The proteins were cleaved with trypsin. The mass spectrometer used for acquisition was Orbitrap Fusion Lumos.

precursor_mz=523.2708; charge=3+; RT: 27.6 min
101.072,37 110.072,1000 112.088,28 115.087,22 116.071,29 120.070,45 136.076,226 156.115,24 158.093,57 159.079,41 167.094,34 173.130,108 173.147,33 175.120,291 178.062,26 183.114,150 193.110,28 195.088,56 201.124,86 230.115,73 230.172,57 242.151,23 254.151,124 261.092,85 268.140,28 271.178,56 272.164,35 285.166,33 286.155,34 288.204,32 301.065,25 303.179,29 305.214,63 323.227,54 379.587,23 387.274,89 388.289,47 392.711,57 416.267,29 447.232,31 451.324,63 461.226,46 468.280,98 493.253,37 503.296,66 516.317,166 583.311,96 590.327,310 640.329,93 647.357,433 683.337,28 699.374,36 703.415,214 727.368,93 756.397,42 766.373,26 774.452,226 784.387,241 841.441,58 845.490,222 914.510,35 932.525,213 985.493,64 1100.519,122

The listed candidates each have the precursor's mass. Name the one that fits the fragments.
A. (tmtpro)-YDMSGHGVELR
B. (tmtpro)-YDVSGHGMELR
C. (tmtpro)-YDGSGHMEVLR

Selected: C, (tmtpro)-YDGSGHMEVLR.

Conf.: confident, 99%
Labelled peaks: 110.072 (H immonium), 112.088 (R-NH3 immonium), 136.076 (Y immonium), 158.093 (y1-NH3), 167.094 (int. GH-CO), 175.120 (y1), 195.088 (int. GH), 261.092 (int. ME), 271.178 (y2-NH3), 288.204 (y2), 305.214 (cleaved tag), 387.274 (y3), 392.711 (y6 2+), 461.226 (b6 2+), 468.280 (b1), 493.253 (y9 2+), 516.317 (y4), 583.311 (b2), 640.329 (b3), 647.357 (y5), 727.368 (b4), 766.373 (b5-H2O), 784.387 (b5), 841.441 (y7), 985.493 (y9), 1100.519 (y10)